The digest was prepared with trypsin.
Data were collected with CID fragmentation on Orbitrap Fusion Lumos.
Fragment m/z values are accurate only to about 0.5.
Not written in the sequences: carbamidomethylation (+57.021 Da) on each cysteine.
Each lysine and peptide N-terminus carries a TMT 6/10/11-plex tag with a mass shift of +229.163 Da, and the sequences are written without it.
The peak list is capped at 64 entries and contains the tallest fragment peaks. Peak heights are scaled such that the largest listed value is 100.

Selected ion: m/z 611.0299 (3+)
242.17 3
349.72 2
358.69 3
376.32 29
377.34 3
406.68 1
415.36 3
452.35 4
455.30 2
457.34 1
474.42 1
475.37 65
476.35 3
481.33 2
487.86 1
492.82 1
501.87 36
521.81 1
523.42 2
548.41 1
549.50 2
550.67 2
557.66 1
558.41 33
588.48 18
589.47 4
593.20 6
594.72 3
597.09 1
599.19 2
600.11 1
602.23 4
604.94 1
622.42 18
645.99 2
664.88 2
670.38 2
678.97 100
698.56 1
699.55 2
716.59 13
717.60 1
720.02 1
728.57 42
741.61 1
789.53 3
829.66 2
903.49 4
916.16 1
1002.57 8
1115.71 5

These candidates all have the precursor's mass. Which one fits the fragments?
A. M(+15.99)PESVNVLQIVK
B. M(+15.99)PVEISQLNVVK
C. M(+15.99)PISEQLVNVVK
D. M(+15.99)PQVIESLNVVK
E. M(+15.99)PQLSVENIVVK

Choice A (M(+15.99)PESVNVLQIVK).

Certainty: secure
Annotation: y(1) (376.32); y(5) 2+ (415.36); b(6) 2+ (452.35); y(2) (475.37); y(2) iso1 (476.35); b(7) 2+ (501.87); b(8)-H2O 2+ (549.50); b(8) 2+ (558.41); y(3) (588.48); y(3) iso1 (589.47); b(9) 2+ (622.42); b(10) 2+ (678.97); y(4) (716.59); y(4) iso1 (717.60); b(5) (789.53); y(5) (829.66); b(6) (903.49); b(7) (1002.57); b(8) (1115.71)